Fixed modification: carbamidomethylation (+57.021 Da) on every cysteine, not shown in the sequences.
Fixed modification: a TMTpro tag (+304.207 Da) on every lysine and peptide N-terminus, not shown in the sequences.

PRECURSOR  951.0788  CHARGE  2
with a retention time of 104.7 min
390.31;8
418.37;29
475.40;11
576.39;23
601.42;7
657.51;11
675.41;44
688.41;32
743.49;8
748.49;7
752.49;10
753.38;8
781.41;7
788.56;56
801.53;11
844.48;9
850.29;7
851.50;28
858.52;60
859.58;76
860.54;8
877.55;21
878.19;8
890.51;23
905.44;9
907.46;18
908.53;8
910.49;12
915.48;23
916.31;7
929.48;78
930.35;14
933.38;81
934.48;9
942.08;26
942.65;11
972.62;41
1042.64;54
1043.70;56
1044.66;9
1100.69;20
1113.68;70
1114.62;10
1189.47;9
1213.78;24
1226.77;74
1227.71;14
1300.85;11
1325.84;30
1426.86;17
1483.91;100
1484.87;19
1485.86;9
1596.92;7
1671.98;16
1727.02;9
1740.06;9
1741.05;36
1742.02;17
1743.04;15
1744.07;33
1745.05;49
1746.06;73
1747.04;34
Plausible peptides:
  LGTVLALAGISNAGLAR (very high, 99%)
Mods: only the fixed ones
Monoisotopic mass: 1900.1430 Da
Mass error: +0.0 ppm
Explained intensity: 63%
Bond coverage: 12 of 16
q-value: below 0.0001
Precursor neutral mass: 1900.143 Da
Residues whose order the peaks leave open: N12-A16
Fragment assignments:
390.31;8 "a_1"
418.37;29 "b_1"
475.40;11 "b_2"
576.39;23 "b_3"
601.42;7 "y_6"
657.51;11 "b_4-H2O"
675.41;44 "b_4"
688.41;32 "y_7"
743.49;8 "?"
748.49;7 "?"
752.49;10 "?"
753.38;8 "?"
781.41;7 "?"
788.56;56 "b_5"
801.53;11 "y_8"
844.48;9 "?"
850.29;7 "?"
851.50;28 "?"
858.52;60 "y_9"
859.58;76 "b_6"
860.54;8 "b_6 iso1"
877.55;21 "?"
878.19;8 "?"
890.51;23 "?"
905.44;9 "?"
907.46;18 "?"
908.53;8 "?"
910.49;12 "?"
915.48;23 "?"
916.31;7 "?"
929.48;78 "y_10"
930.35;14 "y_10 iso1"
933.38;81 "?"
934.48;9 "?"
942.08;26 "parent-H2O^2"
942.65;11 "?"
972.62;41 "b_7"
1042.64;54 "y_11"
1043.70;56 "b_8"
1044.66;9 "b_8 iso1"
1100.69;20 "b_9"
1113.68;70 "y_12"
1114.62;10 "y_12 iso1"
1189.47;9 "?"
1213.78;24 "b_10"
1226.77;74 "y_13"
1227.71;14 "y_13 iso1"
1300.85;11 "b_11"
1325.84;30 "y_14"
1426.86;17 "y_15"
1483.91;100 "y_16"
1484.87;19 "y_16 iso1"
1485.86;9 "?"
1596.92;7 "?"
1671.98;16 "?"
1727.02;9 "b_16"
1740.06;9 "?"
1741.05;36 "?"
1742.02;17 "?"
1743.04;15 "?"
1744.07;33 "?"
1745.05;49 "?"
1746.06;73 "?"
1747.04;34 "?"

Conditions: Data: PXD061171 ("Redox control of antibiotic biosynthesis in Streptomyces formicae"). In terms of species, the sample is from Streptomyces formicae. Conditions of this sample: material: whole-cell biomass; medium: SFM agar; time: 5 days growth. The digestion used trypsin. The peptide ions were fragmented by CID; the mass spectrometer was Orbitrap Eclipse. Fragment m/z values are accurate only to about 0.5.